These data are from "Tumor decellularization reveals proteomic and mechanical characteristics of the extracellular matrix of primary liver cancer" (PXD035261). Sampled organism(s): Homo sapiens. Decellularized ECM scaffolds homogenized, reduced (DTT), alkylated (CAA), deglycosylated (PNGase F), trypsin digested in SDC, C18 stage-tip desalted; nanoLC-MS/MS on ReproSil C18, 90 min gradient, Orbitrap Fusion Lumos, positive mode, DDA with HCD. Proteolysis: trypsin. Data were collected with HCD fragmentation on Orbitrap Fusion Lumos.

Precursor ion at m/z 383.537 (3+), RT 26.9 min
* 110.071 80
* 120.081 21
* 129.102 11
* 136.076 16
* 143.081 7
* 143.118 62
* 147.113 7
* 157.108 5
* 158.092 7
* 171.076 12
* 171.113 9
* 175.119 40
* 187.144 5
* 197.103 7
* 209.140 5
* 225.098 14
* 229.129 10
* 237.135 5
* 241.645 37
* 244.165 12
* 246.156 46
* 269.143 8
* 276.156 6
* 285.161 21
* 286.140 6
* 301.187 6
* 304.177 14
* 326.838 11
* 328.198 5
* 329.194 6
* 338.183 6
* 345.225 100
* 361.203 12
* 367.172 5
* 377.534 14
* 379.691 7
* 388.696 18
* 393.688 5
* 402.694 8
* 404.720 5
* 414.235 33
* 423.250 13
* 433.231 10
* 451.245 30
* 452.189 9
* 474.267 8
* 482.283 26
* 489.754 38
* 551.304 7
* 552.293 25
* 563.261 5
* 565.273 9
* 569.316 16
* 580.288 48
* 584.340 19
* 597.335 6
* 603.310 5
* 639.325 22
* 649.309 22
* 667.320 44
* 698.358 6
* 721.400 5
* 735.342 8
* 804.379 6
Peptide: RFFESHVAR
Match confidence: secure
Lower-ranked matches: none close
Mods: none
Calculated mass: 1147.5887 Da
From protein: Stromal cell-derived factor 1 (CXCL12, P48061)
Termini: one end was not made by the enzyme
Order taken from the database: R1-F2
Peaks accounted for:
110.071 → imm(H)
120.081 → imm(F)
143.118 → VA-CO internal
157.108 → y1-H2O
158.092 → y1-NH3
171.113 → VA internal
175.119 → y1
197.103 → SH-CO internal
209.140 → HV-CO internal
225.098 → SH internal
229.129 → y2-NH3
237.135 → HV internal
241.645 → y4++
246.156 → y2
276.156 → y5-H2O++
285.161 → y5++
304.177 → b2
328.198 → y3-NH3
345.225 → y3
377.534 → p-H2O+++
393.688 → b6-H2O++
402.694 → b6++
423.250 → a3
433.231 → b3-H2O
451.245 → b3
482.283 → y4
551.304 → y5-H2O
552.293 → y5-NH3
563.261 → b4-NH3
569.316 → y5
580.288 → b4
639.325 → a5
649.309 → b5-H2O
667.320 → b5
698.358 → y6
804.379 → b6